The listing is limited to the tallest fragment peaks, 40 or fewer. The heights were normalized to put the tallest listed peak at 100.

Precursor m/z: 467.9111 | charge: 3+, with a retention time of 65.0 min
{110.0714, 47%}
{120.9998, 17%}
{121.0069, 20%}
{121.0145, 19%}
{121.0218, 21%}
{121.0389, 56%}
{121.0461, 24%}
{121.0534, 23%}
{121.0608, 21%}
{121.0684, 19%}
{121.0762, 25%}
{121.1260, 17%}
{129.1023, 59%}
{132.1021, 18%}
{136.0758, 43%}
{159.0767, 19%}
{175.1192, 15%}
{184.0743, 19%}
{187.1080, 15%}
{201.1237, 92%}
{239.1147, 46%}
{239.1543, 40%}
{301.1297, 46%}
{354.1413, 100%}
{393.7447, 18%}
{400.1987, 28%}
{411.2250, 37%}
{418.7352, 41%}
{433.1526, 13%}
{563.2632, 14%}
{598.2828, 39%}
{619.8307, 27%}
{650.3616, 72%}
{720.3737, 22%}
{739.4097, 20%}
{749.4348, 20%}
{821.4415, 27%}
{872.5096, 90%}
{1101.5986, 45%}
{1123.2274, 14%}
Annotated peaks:
132.1021	y1
598.2828	y5
1101.5986	y9
619.8307	y10^2+
301.1297	b2
400.1987	b3
563.2632	b4
110.0714	imm(H)
136.0758	imm(Y)
Possible sequences:
- YHVYIKDVDHL, 99%
Modified residues: none
Formula: C66H96N16O18
Precursor mass error: +1.9 ppm
Intensity explained: 23%
Source protein: Ubiquitin carboxyl-terminal hydrolase 40 (USP40, Q9NVE5)
Position in protein: 306-316
Stretches of unproven order: I5-K6, D7-H10

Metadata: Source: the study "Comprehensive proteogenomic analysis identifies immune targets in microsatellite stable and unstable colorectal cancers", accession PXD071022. This one is from Homo sapiens. The sample: material: primary tumor tissue (colon); clinical group: colorectal adenocarcinoma; extract: HLA class I peptides (W6/32 immunoprecipitation). Note that the peptides were measured with no protease digestion. Mass spectrometer used: Orbitrap Ascend.